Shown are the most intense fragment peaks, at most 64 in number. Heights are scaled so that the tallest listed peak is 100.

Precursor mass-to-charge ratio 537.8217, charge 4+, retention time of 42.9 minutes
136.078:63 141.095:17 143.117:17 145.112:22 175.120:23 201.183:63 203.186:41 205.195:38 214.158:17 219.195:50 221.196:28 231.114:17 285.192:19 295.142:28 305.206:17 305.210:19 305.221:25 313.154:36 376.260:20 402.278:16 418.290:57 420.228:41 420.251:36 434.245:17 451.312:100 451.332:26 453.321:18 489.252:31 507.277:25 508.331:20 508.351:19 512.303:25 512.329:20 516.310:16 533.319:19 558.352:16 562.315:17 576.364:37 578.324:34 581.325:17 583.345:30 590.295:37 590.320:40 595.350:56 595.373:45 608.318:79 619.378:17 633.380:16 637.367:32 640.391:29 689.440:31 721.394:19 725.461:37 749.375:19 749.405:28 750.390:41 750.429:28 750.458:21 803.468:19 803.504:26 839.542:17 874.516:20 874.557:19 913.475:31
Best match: (itraq8)-LTGLNAVPSQILEGK(itraq8)
Certainty: very high
Alternatives: -
Formula: C82[13C]14H166N24[15N]2O28; Calculated monoisotopic mass: 2147.2775 Da; Matched intensity: 20%; Species: Felis catus; Neutral mass: 2147.258 Da; Order taken from the database: T2-G3, V7-I11
What each peak is:
ion	m/z
y1	451.312
y2	508.331
y3	637.367
y4	750.458
b1	418.290
b3	576.364
b4	689.440
b5	803.468
b6	874.516
b3-H2O	558.352
prec-H2O++++	533.319
whole tag	305.210

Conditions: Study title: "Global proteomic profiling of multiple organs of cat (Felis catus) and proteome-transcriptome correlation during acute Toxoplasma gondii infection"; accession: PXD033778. Taxonomy: Felis catus. The digest was prepared with trypsin. Run on TripleTOF 5600.